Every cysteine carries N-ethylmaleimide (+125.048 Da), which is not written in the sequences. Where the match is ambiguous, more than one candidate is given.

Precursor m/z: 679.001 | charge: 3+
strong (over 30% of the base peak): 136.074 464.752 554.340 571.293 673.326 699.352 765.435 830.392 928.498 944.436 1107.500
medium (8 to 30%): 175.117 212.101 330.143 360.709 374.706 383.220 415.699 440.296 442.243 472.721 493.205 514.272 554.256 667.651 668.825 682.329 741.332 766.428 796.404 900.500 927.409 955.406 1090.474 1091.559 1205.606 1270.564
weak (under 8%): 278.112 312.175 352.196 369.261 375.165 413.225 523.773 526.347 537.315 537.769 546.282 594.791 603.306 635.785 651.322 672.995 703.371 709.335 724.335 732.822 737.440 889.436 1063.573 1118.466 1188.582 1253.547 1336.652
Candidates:
1) RLVANPNYYNMQGTTHR (0.99)
Chemical formula: C87H135N29O26S
Matched intensity: 89%
Observed mass: 2033.981 Da
Explained peaks: 136.074 -> imm Y; 175.117 -> y1; 212.101 -> internal-NP; 278.112 -> internal-NY; 312.175 -> y2; 369.261 -> b3; 374.706 -> b7-NH3^2+; 375.165 -> internal-PNY; 383.220 -> b7^2+; 413.225 -> y3; 415.699 -> y7^2+; 440.296 -> b4; 464.752 -> b8^2+; 472.721 -> y8^2+; 514.272 -> y4; 526.347 -> a5; 537.315 -> b5-NH3; 537.769 -> b9-NH3^2+; 546.282 -> b9^2+; 554.256 -> y9^2+; 554.340 -> b5; 571.293 -> y5; 594.791 -> b10-NH3^2+; 603.306 -> b10^2+; 635.785 -> y10^2+; 668.825 -> b11^2+; 672.995 -> precursor-H2O^3+; 673.326 -> precursor-NH3^3+; 682.329 -> y6-NH3; 699.352 -> y6; 724.335 -> b12-NH3^2+; 732.822 -> y12-NH3^2+; 737.440 -> a7; 741.332 -> y12^2+; 765.435 -> b7; 830.392 -> y7; 900.500 -> a8; 927.409 -> y8-NH3; 928.498 -> b8; 944.436 -> y8; 1063.573 -> a9; 1090.474 -> y9-NH3; 1091.559 -> b9; 1107.500 -> y9; 1188.582 -> b10-NH3; 1205.606 -> b10; 1270.564 -> y10; 1336.652 -> b11

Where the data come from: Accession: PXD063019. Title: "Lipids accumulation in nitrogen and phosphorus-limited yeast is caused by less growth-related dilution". Species in the dataset: Yarrowia lipolytica and Rhodotorula toruloides. Experimental condition: strain: IFO0880; material: cells; method: label-free data-dependent acquisition, Orbitrap Fusion Lumos. Enzyme: trypsin. Fragmented by HCD.